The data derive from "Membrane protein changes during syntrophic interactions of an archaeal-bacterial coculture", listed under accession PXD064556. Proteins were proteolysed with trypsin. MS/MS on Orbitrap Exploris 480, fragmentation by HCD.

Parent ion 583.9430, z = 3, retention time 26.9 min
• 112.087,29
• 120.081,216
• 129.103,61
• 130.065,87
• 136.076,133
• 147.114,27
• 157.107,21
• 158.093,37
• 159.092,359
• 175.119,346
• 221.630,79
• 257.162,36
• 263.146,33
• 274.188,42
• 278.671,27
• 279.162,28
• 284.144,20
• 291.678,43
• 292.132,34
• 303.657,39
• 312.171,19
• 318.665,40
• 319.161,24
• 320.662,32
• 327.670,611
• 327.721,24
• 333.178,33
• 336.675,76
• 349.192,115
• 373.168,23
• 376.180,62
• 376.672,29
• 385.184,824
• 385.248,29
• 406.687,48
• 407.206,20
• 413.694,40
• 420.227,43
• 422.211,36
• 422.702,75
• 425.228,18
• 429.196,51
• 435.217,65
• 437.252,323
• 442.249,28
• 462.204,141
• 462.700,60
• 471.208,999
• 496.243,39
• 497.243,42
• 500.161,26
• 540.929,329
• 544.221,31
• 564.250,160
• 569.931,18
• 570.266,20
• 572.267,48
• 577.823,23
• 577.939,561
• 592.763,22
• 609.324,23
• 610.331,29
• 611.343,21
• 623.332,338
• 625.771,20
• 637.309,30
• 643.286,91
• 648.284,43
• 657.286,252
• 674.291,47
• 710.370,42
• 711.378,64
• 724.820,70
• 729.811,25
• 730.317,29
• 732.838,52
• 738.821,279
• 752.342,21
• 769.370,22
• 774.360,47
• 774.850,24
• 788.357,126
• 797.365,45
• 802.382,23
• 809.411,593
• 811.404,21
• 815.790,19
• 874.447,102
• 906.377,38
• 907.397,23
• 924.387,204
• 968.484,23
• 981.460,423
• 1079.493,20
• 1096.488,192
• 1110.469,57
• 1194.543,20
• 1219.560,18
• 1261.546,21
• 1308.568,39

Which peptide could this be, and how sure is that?
ERRPDDGDWWYVR (prob. 98%)

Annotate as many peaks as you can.
mz,ion
175.12,y1
274.19,y2
437.25,y3
623.33,y4
312.17,y4++
809.41,y5
981.46,y7
1096.49,y8
1308.57,y10
732.84,y11++
540.93,y12+++
442.25,b3
221.63,b3++
327.67,b5++
385.18,b6++
413.69,b7++
471.21,b8++
564.25,b9++
657.29,b10++
738.82,b11++
788.36,b12++
157.11,y1-H2O
158.09,y1-NH3
257.16,y2-NH3
420.23,y3-NH3
303.66,y4-NH3++
802.38,y12-NH3++
425.23,b3-NH3
637.31,b5-NH3
318.67,b5-H2O++
319.16,b5-NH3++
376.18,b6-H2O++
376.67,b6-NH3++
924.39,b8-NH3
462.20,b8-H2O++
462.70,b8-NH3++
1110.47,b9-NH3
648.28,b10-H2O++
729.81,b11-H2O++
577.94,precursor-H2O+++
373.17,internal-WW
500.16,internal-PDDGD
112.09,imm R-NH3
136.08,imm Y
159.09,imm W
730.32,b11-H2O++ M+1
Another precursor seems to contribute: SGFYTIYGEK, charge 2, m/z 582.78; its peaks: y1 147.11, b3 292.13, y3 333.18, y4 496.24, y5 609.32, y6 710.37